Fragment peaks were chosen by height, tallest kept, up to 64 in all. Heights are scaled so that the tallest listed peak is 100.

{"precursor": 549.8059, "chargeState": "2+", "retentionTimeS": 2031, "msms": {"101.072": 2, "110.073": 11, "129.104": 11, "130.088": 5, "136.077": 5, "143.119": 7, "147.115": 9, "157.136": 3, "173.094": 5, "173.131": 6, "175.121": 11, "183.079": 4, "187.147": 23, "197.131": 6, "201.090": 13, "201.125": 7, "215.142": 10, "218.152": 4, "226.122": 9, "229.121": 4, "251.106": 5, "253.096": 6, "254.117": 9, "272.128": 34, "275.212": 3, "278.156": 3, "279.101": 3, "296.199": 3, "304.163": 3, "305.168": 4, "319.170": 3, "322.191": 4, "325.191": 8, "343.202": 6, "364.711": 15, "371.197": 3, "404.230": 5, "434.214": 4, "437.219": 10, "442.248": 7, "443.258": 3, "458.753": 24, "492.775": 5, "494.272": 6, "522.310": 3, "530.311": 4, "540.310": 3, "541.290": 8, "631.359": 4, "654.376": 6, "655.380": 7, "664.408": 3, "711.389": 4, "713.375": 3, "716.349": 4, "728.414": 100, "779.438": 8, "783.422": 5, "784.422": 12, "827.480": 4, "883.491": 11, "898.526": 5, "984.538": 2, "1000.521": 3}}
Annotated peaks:
* 175.121 = y1
* 530.311 = y4
* 631.359 = y5
* 728.414 = y6
* 364.711 = y6^2+
* 827.480 = y7
* 898.526 = y8
* 201.090 = b2
* 272.128 = b3
* 371.197 = b4
* 711.389 = y6-17
* 183.079 = b2-18
* 254.117 = b3-18
* 173.094 = a2
* 343.202 = a4
* 541.290 = p-17^2+
* 197.131 = int(VP)
* 101.072 = immonium Q
Best candidate: EAAVPTIQNR, almost certain, 99%
Monoisotopic mass: 1097.5829 Da
Error: +13.0 ppm
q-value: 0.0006
Measured neutral mass: 1097.597 Da
Likely also present: LTVEIHTQR [z=2] - b2 215.142, y3 404.230, b4 443.258, y5 654.376, y6 783.422

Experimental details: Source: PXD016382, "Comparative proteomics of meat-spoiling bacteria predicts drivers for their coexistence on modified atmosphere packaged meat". Recorded for this sample: material: bacterial cells; medium: meat simulation medium; time: exponential growth phase. The enzyme used for digestion was trypsin. Acquisition: HCD on Q Exactive HF-X.